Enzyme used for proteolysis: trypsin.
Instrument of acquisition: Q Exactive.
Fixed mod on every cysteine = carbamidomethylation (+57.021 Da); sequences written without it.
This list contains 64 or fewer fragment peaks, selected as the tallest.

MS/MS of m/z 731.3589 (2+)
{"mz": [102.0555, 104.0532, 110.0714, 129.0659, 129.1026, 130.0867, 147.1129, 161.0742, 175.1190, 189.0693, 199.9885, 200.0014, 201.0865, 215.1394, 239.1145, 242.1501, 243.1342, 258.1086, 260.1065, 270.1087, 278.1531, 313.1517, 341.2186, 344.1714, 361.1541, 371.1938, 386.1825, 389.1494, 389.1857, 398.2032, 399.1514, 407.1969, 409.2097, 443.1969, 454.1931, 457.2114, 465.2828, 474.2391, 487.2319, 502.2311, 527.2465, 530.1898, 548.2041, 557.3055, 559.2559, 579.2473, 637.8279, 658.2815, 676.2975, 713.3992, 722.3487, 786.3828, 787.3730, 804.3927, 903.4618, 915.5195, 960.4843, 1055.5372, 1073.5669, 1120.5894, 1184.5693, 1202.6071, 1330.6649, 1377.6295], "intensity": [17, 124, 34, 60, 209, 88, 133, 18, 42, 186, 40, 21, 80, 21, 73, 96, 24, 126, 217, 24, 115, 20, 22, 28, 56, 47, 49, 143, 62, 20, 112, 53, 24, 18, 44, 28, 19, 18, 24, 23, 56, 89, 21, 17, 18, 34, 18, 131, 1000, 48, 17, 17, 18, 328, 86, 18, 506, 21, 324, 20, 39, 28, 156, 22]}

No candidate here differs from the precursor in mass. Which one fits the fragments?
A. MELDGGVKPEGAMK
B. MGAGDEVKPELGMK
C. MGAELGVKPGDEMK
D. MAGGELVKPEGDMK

Answer: C
Matched b and y ions: 4 for A, 7 for B, 17 for C and 11 for D.

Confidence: 0.99
Ion assignments: 676.2975 -> y6, 960.4843 -> y9, 804.3927 -> y7, 1073.5669 -> y10, 260.1065 -> b3, 129.1026 -> y1-H2O, 189.0693 -> b2, 1330.6649 -> y13, 389.1494 -> b4, 147.1129 -> y1, 658.2815 -> y6-H2O, 258.1086 -> int(GAE), 104.0532 -> M immonium, 278.1531 -> y2, 399.1514 -> int(PGDE), 530.1898 -> int(PGDEM), 130.0867 -> y1-NH3, 903.4618 -> y8, 201.0865 -> int(AE), 389.1857 -> y3-H2O, 129.0659 -> int(GA), 361.1541 -> a4, 407.1969 -> y3, 371.1938 -> int(GAEL), 1184.5693 -> b12, 579.2473 -> y5, 1202.6071 -> y11, 243.1342 -> int(EL), 270.1087 -> int(PGD), 502.2311 -> b5, 215.1394 -> int(EL-CO), 398.2032 -> int(KPGD), 474.2391 -> a5, 161.0742 -> a2, 559.2559 -> b6, 787.3730 -> y7-NH3, 786.3828 -> y7-H2O, 102.0555 -> E immonium, 722.3487 -> prec-H2O^2+